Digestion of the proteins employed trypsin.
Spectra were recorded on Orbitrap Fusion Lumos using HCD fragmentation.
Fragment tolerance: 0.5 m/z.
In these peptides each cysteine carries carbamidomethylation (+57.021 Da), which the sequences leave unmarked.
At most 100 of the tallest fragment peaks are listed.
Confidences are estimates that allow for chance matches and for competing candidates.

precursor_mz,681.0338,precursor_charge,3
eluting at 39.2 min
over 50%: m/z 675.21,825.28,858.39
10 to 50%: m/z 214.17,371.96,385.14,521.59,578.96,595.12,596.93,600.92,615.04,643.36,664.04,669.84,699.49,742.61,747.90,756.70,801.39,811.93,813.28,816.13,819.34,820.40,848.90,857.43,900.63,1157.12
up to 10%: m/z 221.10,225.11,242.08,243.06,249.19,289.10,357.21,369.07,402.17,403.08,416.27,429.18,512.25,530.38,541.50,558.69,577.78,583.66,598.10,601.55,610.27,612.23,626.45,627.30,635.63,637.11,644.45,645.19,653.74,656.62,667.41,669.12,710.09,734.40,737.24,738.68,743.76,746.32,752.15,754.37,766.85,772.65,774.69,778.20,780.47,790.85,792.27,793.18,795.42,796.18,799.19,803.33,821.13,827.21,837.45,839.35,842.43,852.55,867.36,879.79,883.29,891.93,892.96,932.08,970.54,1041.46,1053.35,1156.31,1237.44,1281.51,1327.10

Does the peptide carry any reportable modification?
Nope.

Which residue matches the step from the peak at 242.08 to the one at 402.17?
The spacing comes out at 160.09. That corresponds to cysteine (C) with carbamidomethylation, residue mass 160.03.

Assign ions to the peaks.
y3 +KLR 416.27
y4 +N 530.38
y5 +L 643.36
y6 +V 742.61
y6 2+ 371.96
y7 +D 857.43
y8 +L 970.54
y9 +A 1041.46
y9 2+ 521.59
y10 2+ +D 578.96
y11 2+ +L 635.63
y12 2+ +G 664.04
y13 2+ +A 699.49
y15 2+ +QN 820.40
y16 2+ +C 900.63
y16 3+ 600.92
b2 +QL 242.08
b3 +C 402.17
b15 2+ 813.28
b2-NH3 225.11
b3-NH3 385.14
b7-H2O 754.37
b8-H2O 867.36
b10-H2O 1053.35
a2 214.17
y14 2+ or b14 2+ 756.70
precursor-H2O 3+ 675.21
y5 isotope 644.45
y6 isotope 743.76

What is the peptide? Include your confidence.
QLCQNAGLDALDVLNKLR
Confidence: 0.99